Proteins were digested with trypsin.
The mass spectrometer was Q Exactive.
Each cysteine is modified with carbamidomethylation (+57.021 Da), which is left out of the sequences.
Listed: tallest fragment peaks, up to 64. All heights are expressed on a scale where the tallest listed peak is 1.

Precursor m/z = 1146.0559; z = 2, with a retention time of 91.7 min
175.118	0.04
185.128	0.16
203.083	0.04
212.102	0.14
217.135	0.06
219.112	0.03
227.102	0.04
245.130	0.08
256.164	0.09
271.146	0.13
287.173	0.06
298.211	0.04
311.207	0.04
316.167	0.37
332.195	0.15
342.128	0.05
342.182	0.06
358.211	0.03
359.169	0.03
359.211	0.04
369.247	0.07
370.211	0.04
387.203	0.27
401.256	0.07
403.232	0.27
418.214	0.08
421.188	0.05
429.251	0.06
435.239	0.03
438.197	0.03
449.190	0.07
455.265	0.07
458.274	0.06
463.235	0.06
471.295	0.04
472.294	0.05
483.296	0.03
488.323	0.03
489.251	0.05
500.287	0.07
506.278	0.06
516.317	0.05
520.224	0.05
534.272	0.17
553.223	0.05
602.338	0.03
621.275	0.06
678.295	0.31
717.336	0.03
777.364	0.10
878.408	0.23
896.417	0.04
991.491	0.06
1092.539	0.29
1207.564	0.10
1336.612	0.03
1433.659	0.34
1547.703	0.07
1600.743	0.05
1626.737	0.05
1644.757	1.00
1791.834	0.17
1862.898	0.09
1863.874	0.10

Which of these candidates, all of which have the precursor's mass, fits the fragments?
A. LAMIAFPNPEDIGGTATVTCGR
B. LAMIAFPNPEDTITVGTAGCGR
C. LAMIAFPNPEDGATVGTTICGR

Answer: B

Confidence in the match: 99%
Annotation:
| m/z | ion |
|---|---|
| 175.12 | y1 +R |
| 449.19 | y4 +GCG |
| 520.22 | y5 +A |
| 621.28 | y6 +T |
| 678.30 | y7 +G |
| 777.36 | y8 +V |
| 878.41 | y9 +T |
| 991.49 | y10 +I |
| 1092.54 | y11 +T |
| 1207.56 | y12 +D |
| 1336.61 | y13 +E |
| 1433.66 | y14 +P |
| 717.34 | y14++ |
| 1547.70 | y15 +N |
| 1644.76 | y16 +P |
| 1791.83 | y17 +F |
| 896.42 | y17++ |
| 185.13 | b2 +LA |
| 316.17 | b3 +M |
| 429.25 | b4 +I |
| 500.29 | b5 +A |
| 1626.74 | y16-H2O |
| 401.26 | a4 |
| 472.29 | a5 |
| 203.08 | internal AM |
| 212.10 | internal PN |
| 217.14 | internal MI-CO |
| 219.11 | internal AF |
| 227.10 | internal PE |
| 245.13 | internal MI |
| 332.20 | internal IAF |
| 342.13 | internal PED |
| 359.17 | internal FPN |
| 387.20 | internal AMIA |
| 438.20 | internal PNPE |
| 463.24 | internal MIAF |
| 553.22 | internal PNPED |